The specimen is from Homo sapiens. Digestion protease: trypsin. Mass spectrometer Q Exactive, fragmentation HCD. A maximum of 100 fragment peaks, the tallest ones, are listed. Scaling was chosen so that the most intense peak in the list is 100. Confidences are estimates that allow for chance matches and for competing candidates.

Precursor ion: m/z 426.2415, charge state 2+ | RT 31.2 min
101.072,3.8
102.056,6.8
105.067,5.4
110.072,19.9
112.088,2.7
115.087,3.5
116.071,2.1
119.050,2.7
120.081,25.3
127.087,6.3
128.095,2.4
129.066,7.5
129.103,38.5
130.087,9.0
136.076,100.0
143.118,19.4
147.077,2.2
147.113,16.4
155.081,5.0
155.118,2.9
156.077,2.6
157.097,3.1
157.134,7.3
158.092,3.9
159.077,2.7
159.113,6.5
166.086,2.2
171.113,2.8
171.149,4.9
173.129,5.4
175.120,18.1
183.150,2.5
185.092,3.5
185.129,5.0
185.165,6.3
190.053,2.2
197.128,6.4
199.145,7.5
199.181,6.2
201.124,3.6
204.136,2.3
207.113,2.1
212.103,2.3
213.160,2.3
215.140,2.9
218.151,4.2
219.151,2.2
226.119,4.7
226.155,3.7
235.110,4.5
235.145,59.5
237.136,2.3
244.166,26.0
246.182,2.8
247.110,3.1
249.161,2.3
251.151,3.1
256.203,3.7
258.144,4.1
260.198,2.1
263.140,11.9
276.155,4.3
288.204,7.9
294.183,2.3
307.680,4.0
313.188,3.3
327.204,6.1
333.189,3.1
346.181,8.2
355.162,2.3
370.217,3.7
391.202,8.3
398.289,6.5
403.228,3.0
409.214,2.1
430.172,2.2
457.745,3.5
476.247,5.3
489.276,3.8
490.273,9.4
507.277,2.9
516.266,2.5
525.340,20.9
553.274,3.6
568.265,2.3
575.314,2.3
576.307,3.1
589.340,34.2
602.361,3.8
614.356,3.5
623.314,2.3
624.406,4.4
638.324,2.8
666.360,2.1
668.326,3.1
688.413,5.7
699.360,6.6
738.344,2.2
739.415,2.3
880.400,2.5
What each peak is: 147.11: y1; 244.17: y2; 391.20: y3; 490.27: y4; 589.34: y5; 688.41: y6; 263.14: b2; 129.10: y1-18; 130.09: y1-17; 226.16: y2-18; 327.20: y3-64; 525.34: y5-64; 624.41: y6-64; 235.15: a2; 346.18: int. VVM[Oxidation]; 136.08: immonium Y
Call: YVVVM[Oxidation]PK, 0.99
Modified residues: oxidation on M5
Chemical formula: C40H66N8O10S
Calculated mass: 850.4623 Da
Mass error: +7.3 ppm
Cleavages seen: 6 of 6
Taxon: Homo sapiens
Observed mass: 850.468 Da
Specificity: one end was not made by the enzyme